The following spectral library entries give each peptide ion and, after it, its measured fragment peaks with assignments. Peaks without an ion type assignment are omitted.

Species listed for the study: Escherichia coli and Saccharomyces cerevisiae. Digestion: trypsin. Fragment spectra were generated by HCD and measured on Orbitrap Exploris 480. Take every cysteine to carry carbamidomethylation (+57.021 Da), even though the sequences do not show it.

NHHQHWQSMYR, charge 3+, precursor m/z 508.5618
159.092 / 999 <immonium W> | 175.119 / 183 <y(1)> | 235.082 / 484 <b(2)-NH3> | 252.109 / 425 <b(2)> | 556.255 / 640 <y(4)>
636.794 / 207 <y(9)++> | 654.289 / 210 <b(5)> | 667.287 / 247 <y(5)-NH3> | 684.312 / 713 <y(5)> | 870.391 / 361 <y(6)>
1007.454 / 326 <y(7)>
Assignment confidence: very high

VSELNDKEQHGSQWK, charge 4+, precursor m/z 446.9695
129.102 / 528 <y(1)-H2O> | 130.087 / 177 <y(1)-NH3> | 147.113 / 289 <y(1)> | 159.092 / 377 <immonium W> | 159.113 / 226 <a(2)>
189.087 / 992 <internal SE-CO> | 217.082 / 999 <internal SE> | 333.193 / 332 <y(2)> | 371.685 / 208 <y(6)++> | 491.235 / 183 <y(8)-H2O++>
562.604 / 327 <y(14)+++> | 564.287 / 176 <y(9)++> | 564.783 / 179 <y(9)++ iso1> | 605.306 / 528 <y(5)> | 621.793 / 217 <y(10)++>
622.294 / 244 <y(10)++ iso1> | 670.312 / 223 <y(11)-NH3++> | 678.818 / 586 <y(11)++> | 726.360 / 146 <y(12)-H2O++> | 726.843 / 219 <b(13)++>
735.365 / 607 <y(12)++> | 742.363 / 173 <y(6)> | 999.458 / 185 <y(8)>
Assignment confidence: very high

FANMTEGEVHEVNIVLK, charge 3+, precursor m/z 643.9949
120.081 / 999 <immonium F> | 129.102 / 240 <y(1)-H2O> | 130.087 / 63 <y(1)-NH3> | 147.113 / 154 <y(1)> | 186.088 / 45 <internal AN>
191.118 / 320 <a(2)> | 200.139 / 235 <internal NI-CO> | 201.123 / 39 <internal EV-CO> | 218.096 / 45 <internal NM-CO> | 219.113 / 170 <b(2)>
228.133 / 102 <internal NI> | 229.118 / 63 <internal EV> | 246.091 / 50 <internal NM> | 260.198 / 151 <y(2)> | 333.154 / 114 <b(3)>
359.266 / 43 <y(3)> | 476.285 / 68 <y(8)++> | 525.816 / 49 <y(9)++> | 618.857 / 66 <y(11)++> | 683.373 / 50 <y(12)++>
733.907 / 122 <y(13)++> | 799.418 / 43 <y(14)++> | 814.513 / 51 <y(7)> | 856.435 / 48 <y(15)++> | 892.433 / 38 <b(16)++>
951.563 / 92 <y(8)> | 1236.697 / 73 <y(11)>
Assignment confidence: very high

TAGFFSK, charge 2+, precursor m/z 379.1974
120.081 / 281 <immonium F> | 129.102 / 211 <y(1)-H2O> | 130.085 / 102 <y(1)-NH3> | 145.097 / 999 <a(2)> | 147.114 / 158 <y(1)>
173.092 / 264 <b(2)> | 177.101 / 82 <internal GF-CO> | 205.098 / 90 <internal GF> | 216.134 / 90 <y(2)-H2O> | 234.146 / 213 <y(2)>
381.215 / 216 <y(3)> | 528.279 / 79 <y(4)> | 585.303 / 290 <y(5)> | 656.336 / 132 <y(6)>
Assignment confidence: very high

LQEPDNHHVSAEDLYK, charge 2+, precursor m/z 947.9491
129.102 / 298 <y(1)-H2O> | 130.086 / 212 <y(1)-NH3> | 136.076 / 254 <immonium Y> | 147.113 / 476 <y(1)> | 225.123 / 182 <b(2)-NH3>
242.150 / 999 <b(2)> | 258.108 / 99 <internal QE> | 310.176 / 740 <y(2)> | 327.129 / 87 <internal PDN> | 371.193 / 358 <b(3)>
423.260 / 307 <y(3)> | 538.289 / 248 <y(4)> | 601.249 / 108 <internal PDNHH> | 656.814 / 104 <y(11)++> | 667.329 / 96 <y(5)>
679.302 / 78 <b(12)++> | 700.316 / 111 <internal PDNHHV> | 727.818 / 110 <b(13)-H2O++> | 728.314 / 165 <b(13)-NH3++> | 736.825 / 697 <b(13)++>
738.360 / 135 <y(6)> | 754.343 / 173 <y(13)-NH3++> | 762.857 / 959 <y(13)++> | 793.365 / 243 <b(14)++> | 818.374 / 265 <y(14)-H2O++>
818.873 / 326 <y(14)-NH3++> | 825.400 / 460 <y(7)> | 827.383 / 195 <y(14)++> | 834.367 / 209 <b(7)> | 874.890 / 167 <b(15)++>
882.899 / 163 <y(15)-NH3++> | 924.470 / 312 <y(8)> | 938.945 / 102 <parent-H2O++> | 939.439 / 312 <parent-NH3++> | 943.439 / 93 <a(8)>
954.406 / 72 <b(8)-NH3> | 971.424 / 251 <b(8)> | 1043.512 / 72 <y(9)-H2O> | 1061.528 / 520 <y(9)> | 1070.503 / 259 <b(9)>
1198.585 / 206 <y(10)> | 1312.630 / 109 <y(11)> | 1357.610 / 76 <b(12)> | 1455.612 / 72 <b(13)-NH3> | 1472.640 / 303 <b(13)>
1507.694 / 89 <y(13)-NH3> | 1524.704 / 407 <y(13)> | 1585.729 / 186 <b(14)> | 1653.758 / 115 <y(14)>
Assignment confidence: very high

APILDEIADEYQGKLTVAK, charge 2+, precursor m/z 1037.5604
129.102 / 115 <y(1)-H2O> | 141.102 / 447 <a(2)> | 147.113 / 145 <y(1)> | 169.097 / 593 <b(2)> | 183.150 / 254 <internal PI-CO>
200.140 / 364 <y(2)-H2O> | 211.144 / 210 <internal PI> | 218.150 / 301 <y(2)> | 245.077 / 89 <internal DE> | 254.184 / 79 <a(3)>
264.172 / 86 <b(3)-H2O> | 282.181 / 719 <b(3)> | 317.218 / 149 <y(3)> | 324.228 / 292 <internal PIL> | 358.163 / 207 <internal LDE>
367.273 / 221 <a(4)> | 395.267 / 270 <b(4)> | 418.268 / 289 <y(4)> | 429.198 / 135 <internal DEIA> | 439.257 / 390 <internal PILD>
510.295 / 417 <b(5)> | 531.347 / 137 <y(5)> | 568.299 / 201 <internal PILDE> | 611.339 / 183 <a(6)> | 621.325 / 95 <b(6)-H2O>
639.333 / 799 <b(6)> | 716.469 / 403 <y(7)> | 724.425 / 168 <a(7)> | 752.418 / 445 <b(7)> | 823.457 / 122 <b(8)>
844.522 / 158 <y(8)> | 896.974 / 243 <y(16)++> | 938.483 / 139 <b(9)> | 1002.046 / 131 <y(18)++> | 1007.589 / 299 <y(9)>
1029.048 / 92 <parent-NH3++> | 1136.637 / 313 <y(10)> | 1251.649 / 454 <y(11)> | 1322.695 / 999 <y(12)> | 1435.781 / 402 <y(13)>
1564.831 / 219 <y(14)> | 1565.822 / 239 <y(14) iso1> | 1679.879 / 486 <y(15)> | 1792.915 / 274 <y(16)> | 1906.007 / 92 <y(17)>
Assignment confidence: very high